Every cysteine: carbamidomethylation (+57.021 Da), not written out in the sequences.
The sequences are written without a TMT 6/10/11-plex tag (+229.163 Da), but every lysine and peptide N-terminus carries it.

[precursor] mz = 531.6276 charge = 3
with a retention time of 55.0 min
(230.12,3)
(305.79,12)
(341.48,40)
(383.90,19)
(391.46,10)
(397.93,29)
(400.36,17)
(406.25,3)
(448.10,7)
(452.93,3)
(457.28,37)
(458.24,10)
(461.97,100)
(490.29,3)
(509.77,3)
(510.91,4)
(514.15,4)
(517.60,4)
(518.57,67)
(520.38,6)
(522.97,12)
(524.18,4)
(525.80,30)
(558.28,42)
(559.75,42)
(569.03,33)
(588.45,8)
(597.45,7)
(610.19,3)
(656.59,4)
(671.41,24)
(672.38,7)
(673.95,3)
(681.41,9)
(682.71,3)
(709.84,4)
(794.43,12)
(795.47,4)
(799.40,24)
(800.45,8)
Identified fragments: 457.28 -> y4+; 558.28 -> y5+ +T; 671.41 -> y6+ +L; 799.40 -> y7+ +Q; 610.19 -> b4+; 305.79 -> b4++; 681.41 -> b5+ +A; 341.48 -> b5++; 794.43 -> b6+ +I; 397.93 -> b6++; 461.97 -> b7++ +Q; 518.57 -> b8++ +L; 569.03 -> b9++ +T; 597.45 -> b10++ +G; 709.84 -> b12++ +PQ; 391.46 -> y7-H2O++; 406.25 -> b2-H2O+; 559.75 -> b9-H2O++; 588.45 -> b10-H2O++; 400.36 -> y7++ or y3+; 525.80 -> parent-H2O+++; 458.24 -> y4+ isotope; 672.38 -> y6+ isotope; 795.47 -> b6+ isotope; 800.45 -> y7+ isotope
Proposed sequence: GHADAIQLTGPQR - 0.99
Modifications: only the fixed ones
Calculated monoisotopic mass: 1591.8633 Da
Error: -1.5 ppm
Explained intensity: 88%
Cleavages seen: 8 of 12
Protein match: Uncharacterized protein (PAPYR_6161, A0ABQ8UHC3)
Residues: 91-103
Organism: Paratrimastix pyriformis
Peptide ends: one end was not made by the enzyme
Order not shown by the fragments: G1-D4, P11-Q12

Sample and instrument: Organism(s): Paratrimastix pyriformis. Conditions of this sample: material: cells; tmt channels: differential centrifugation subcellular fractions (LOPIT). The proteins had been digested by trypsin. Spectra from Orbitrap Fusion, fragmentation method CID. Low-resolution MS/MS; allow 0.5 m/z on fragment masses.